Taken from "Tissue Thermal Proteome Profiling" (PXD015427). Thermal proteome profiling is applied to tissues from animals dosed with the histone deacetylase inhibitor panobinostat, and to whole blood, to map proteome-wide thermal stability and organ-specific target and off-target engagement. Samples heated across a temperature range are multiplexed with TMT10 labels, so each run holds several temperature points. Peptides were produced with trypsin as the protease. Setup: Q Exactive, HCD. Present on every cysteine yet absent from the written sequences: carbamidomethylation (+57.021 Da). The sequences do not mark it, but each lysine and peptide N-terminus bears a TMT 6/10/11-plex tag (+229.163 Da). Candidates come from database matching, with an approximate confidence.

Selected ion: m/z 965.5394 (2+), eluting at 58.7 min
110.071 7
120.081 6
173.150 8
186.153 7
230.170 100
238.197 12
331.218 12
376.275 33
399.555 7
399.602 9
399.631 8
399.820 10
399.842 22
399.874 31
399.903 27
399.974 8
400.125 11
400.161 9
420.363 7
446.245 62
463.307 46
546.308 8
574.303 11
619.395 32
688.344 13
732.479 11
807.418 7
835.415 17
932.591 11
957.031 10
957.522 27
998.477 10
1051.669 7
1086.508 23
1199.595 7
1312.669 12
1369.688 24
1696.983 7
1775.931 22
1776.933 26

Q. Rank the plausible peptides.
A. TDQNFYSLLGVSK
How sure: very high, 99%
Could also be: n/a

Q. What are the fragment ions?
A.
y1 376.275
y2 463.307
y4 619.395
y5 732.479
y7 932.591
b1 331.218
b2 446.245
b3 574.303
b4 688.344
b5 835.415
b6 998.477
a3 546.308
a5 807.418
precursor-NH3++ 957.031
F immonium 120.081
intact tag 230.170

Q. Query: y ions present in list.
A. y1, y2, y4, y5 and y7.

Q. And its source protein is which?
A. DnaJ homolog subfamily C member 10 (Dnajc10, Q498R3), residues 32 to 44.

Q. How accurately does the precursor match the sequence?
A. Calculated m/z: 965.5379; error: +1.5 ppm.